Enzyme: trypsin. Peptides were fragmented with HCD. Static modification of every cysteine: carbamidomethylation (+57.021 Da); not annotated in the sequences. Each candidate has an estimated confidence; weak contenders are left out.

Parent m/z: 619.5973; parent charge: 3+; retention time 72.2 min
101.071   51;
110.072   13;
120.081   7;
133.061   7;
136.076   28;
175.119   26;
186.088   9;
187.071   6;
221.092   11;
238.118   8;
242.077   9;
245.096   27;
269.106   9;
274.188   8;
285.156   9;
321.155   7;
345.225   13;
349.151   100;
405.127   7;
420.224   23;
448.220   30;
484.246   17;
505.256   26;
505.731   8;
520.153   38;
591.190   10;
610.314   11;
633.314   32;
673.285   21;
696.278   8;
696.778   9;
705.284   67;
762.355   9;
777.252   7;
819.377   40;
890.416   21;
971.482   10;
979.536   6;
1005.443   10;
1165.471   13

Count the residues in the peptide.
Peptide length = 16 residues.

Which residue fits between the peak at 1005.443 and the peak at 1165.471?
The two peaks differ by 160.028; this matches cysteine (C) with carbamidomethylation, residue mass 160.031.

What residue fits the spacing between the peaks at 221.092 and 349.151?
The separation is 128.059, consistent with glutamine (Q) at residue mass 128.059.

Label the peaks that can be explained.
y1 +R at 175.119; y2 +V at 274.188; y3 +A at 345.225; y4 +C at 505.256; y5 +Q at 633.314; y6 +E at 762.355; y7 +G at 819.377; y8 +A at 890.416; y9 +D at 1005.443; y10 +C at 1165.471; y12++ +PM(+15.99) at 705.284; b2 +YG at 221.092; b3 +Q at 349.151; b4 +V at 448.220; y12-CH4SO++ at 673.285; y12-H2O++ at 696.278; a3 at 321.155; a4 at 420.224; internal GQ at 186.088; internal DA at 187.071; internal PM(+15.99) at 245.096; internal GQV at 285.156; internal PM(+15.99)C at 405.127; internal PM(+15.99)CD at 520.153; internal PM(+15.99)CDA at 591.190; immonium Q at 101.071; immonium Y at 136.076; y12-H2O++ M+1 at 696.778

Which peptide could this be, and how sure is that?
YGQVPM(+15.99)CDAGEQCAVR (0.99)

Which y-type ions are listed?
y1, y2, y3, y4, y5, y6, y7, y8, y9, y10 and y12.